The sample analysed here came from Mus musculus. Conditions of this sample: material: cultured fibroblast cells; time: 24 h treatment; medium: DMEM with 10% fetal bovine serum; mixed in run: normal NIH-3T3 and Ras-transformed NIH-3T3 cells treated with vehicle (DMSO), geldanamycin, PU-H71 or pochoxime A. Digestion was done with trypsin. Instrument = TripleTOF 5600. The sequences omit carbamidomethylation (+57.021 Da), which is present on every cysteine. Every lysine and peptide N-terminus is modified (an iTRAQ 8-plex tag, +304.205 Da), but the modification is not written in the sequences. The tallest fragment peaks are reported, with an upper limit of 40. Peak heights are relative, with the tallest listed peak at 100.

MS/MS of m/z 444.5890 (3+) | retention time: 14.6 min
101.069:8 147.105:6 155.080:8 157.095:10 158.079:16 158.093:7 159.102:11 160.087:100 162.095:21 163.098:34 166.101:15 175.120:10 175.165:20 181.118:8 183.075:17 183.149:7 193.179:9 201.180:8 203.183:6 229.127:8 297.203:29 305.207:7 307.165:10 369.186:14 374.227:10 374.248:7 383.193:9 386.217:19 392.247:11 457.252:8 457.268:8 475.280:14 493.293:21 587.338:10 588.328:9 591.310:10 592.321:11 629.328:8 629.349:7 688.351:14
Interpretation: STPLTAAPGGR [very high]
Modifications: only the fixed ones | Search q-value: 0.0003 | From protein: Vesicle transport through interaction with t-SNAREs homolog 1B (Vti1b, O88384) | Protein positions: 97-107 | Measured neutral mass: 1330.745 Da | Residues the ladder does not order: P3-L4, T5-A6, P8-G10
Ions assigned:
101.069 8 unassigned
147.105 6 unassigned
155.080 8 unassigned
157.095 10 unassigned
158.079 16 unassigned
158.093 7 y1-NH3
159.102 11 unassigned
160.087 100 unassigned
162.095 21 unassigned
163.098 34 unassigned
166.101 15 unassigned
175.120 10 y1
175.165 20 unassigned
181.118 8 unassigned
183.075 17 unassigned
183.149 7 unassigned
193.179 9 unassigned
201.180 8 unassigned
203.183 6 unassigned
229.127 8 y5 2+
297.203 29 unassigned
305.207 7 unassigned
307.165 10 unassigned
369.186 14 y4-NH3
374.227 10 unassigned
374.248 7 unassigned
383.193 9 unassigned
386.217 19 y4
392.247 11 b1
457.252 8 y5
457.268 8 unassigned
475.280 14 b2-H2O
493.293 21 b2
587.338 10 unassigned
588.328 9 unassigned
591.310 10 unassigned
592.321 11 unassigned
629.328 8 y7
629.349 7 unassigned
688.351 14 unassigned